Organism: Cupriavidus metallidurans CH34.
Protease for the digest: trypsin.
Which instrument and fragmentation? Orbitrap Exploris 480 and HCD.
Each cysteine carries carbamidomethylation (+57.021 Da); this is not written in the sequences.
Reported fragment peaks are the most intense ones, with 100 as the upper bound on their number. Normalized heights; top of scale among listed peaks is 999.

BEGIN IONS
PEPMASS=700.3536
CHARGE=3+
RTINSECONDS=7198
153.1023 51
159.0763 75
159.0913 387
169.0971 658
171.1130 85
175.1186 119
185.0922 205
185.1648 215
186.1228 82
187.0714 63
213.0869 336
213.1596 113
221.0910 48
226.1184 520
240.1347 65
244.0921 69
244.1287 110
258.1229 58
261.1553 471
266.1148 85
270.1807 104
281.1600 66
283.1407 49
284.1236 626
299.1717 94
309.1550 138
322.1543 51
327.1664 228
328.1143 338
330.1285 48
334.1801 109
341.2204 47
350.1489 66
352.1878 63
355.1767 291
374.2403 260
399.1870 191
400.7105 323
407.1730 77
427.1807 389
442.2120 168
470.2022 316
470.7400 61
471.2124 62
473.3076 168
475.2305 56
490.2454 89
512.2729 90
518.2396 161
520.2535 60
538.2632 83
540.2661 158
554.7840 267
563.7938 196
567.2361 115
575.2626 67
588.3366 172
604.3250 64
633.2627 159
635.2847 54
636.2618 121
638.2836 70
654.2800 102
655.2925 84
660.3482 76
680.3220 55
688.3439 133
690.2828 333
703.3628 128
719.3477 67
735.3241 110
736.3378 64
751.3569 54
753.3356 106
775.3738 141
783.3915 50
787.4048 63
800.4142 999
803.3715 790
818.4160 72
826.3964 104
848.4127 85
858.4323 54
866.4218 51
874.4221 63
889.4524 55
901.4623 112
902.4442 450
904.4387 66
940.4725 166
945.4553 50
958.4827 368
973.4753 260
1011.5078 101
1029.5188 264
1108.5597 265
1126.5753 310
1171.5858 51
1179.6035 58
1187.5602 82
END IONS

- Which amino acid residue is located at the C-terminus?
  K (lysine).

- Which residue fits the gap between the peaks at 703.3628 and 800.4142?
  The observed gap, 97.0514, agrees with the residue mass of proline (P), 97.0528.

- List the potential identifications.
  DPAWYGLVAPAGTPDDVINK
ID confidence: confident
Other candidates: none found

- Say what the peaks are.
  y2 (261.16), y3 (374.24), y4 (473.31), y5 (588.34), y6 (703.36), y6++ (352.19), y7 (800.41), y7++ (400.71), y8 (901.46), y9 (958.48), y10 (1029.52), y11 (1126.58), y11++ (563.79), b2 (213.09), b3 (284.12), b4 (470.20), b5 (633.26), b6 (690.28), b7 (803.37), b8 (902.44), b9 (973.48), y2-NH3 (244.13), y7-NH3 (783.39), y9-H2O (940.47), y9-H2O++ (470.74), y10-H2O (1011.51), y11-H2O (1108.56), y11-H2O++ (554.78), y12-H2O (1179.60), b3-H2O (266.11), a2 (185.09), a7 (775.37), GT internal (159.08), PA internal (169.10), GL internal (171.11), LV-CO internal (185.16), LV internal (213.16), YG internal (221.09), PAG internal (226.12), APA internal (240.13), AW internal (258.12), GLV internal (270.18), WY-CO internal (322.15), PAGT internal (327.17), PDD internal (328.11), DDV internal (330.13), GLVA internal (341.22), WY internal (350.15), PAW internal (355.18), WYG internal (407.17), PDDV internal (427.18), PAWY internal (518.24), WYGL internal (520.25), PDDVI internal (540.27), PAWYG internal (575.26), PAWYGL internal (688.34), imm(W) (159.09)

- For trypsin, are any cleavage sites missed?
  Missed sites: 0.

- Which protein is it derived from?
  Extra-cytoplasmic Solute Receptor protein (bug, Q1LR19), residues 250 to 269.

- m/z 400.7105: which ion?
  m/z 400.7105, ion y7++, the last 7 residues (PDDVINK), charge 2+.